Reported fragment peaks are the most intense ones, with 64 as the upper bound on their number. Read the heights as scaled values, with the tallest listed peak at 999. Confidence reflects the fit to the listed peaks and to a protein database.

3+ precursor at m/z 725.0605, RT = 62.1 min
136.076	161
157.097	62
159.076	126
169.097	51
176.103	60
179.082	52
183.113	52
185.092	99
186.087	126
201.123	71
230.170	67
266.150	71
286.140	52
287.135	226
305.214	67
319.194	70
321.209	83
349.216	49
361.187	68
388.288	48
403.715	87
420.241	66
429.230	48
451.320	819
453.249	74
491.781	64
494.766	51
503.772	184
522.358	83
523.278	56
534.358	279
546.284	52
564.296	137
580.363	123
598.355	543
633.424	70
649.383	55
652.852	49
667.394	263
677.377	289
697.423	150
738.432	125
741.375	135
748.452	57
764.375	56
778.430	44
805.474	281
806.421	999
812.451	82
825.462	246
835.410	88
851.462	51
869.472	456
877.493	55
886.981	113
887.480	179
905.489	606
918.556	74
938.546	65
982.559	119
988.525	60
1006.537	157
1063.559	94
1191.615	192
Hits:
* (+304.21)-DGSLEVTGQLGDVM(+15.99)K(+304.21) (prob. 99%)
Modified residues: a TMTpro tag on the N-terminus, oxidation on M14 and a TMTpro tag on K15
Molecular formula: C80[13C]14H159N19[15N]4O32S
Cleavages seen: 13 of 14
Source protein: Lon protease homolog, mitochondrial (Lonp1, Q8CGK3)
Protein's organism: Mus musculus
Neutral mass: 2172.160 Da
Ions assigned:
136.076	161 (?)
157.097	62 (?)
159.076	126 (int. TG)
169.097	51 (?)
176.103	60 (?)
179.082	52 (?)
183.113	52 (int. SL-H2O)
185.092	99 (?)
186.087	126 (int. GQ)
201.123	71 (int. SL)
230.170	67 (?)
266.150	71 (?)
286.140	52 (int. LGD)
287.135	226 (int. TGQ)
305.214	67 (intact tag)
319.194	70 (?)
321.209	83 (?)
349.216	49 (y3++)
361.187	68 (?)
388.288	48 (?)
403.715	87 (?)
420.241	66 (b1)
429.230	48 (?)
451.320	819 (y1)
453.249	74 (?)
491.781	64 (y6++)
494.766	51 (?)
503.772	184 (?)
522.358	83 (?)
523.278	56 (?)
534.358	279 (y2-CH4SO)
546.284	52 (b3-H2O)
564.296	137 (b3)
580.363	123 (?)
598.355	543 (y2)
633.424	70 (y3-CH4SO)
649.383	55 (a4)
652.852	49 (?)
667.394	263 (?)
677.377	289 (b4)
697.423	150 (y3)
738.432	125 (?)
741.375	135 (?)
748.452	57 (y4-CH4SO)
764.375	56 (?)
778.430	44 (a5)
805.474	281 (y5-CH4SO)
806.421	999 (b5)
812.451	82 (y4)
825.462	246 (?)
835.410	88 (?)
851.462	51 (y5-H2O)
869.472	456 (y5)
877.493	55 (a6)
886.981	113 (?)
887.480	179 (b6-H2O)
905.489	606 (b6)
918.556	74 (y6-CH4SO)
938.546	65 (?)
982.559	119 (y6)
988.525	60 (b7-H2O)
1006.537	157 (b7)
1063.559	94 (b8)
1191.615	192 (b9)

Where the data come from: Taxon: Mus musculus. Sample details: extract: streptavidin-enriched biotinylated proteins; fraction: fraction 4. The peptides come from proteins digested with trypsin. Fragmentation: HCD.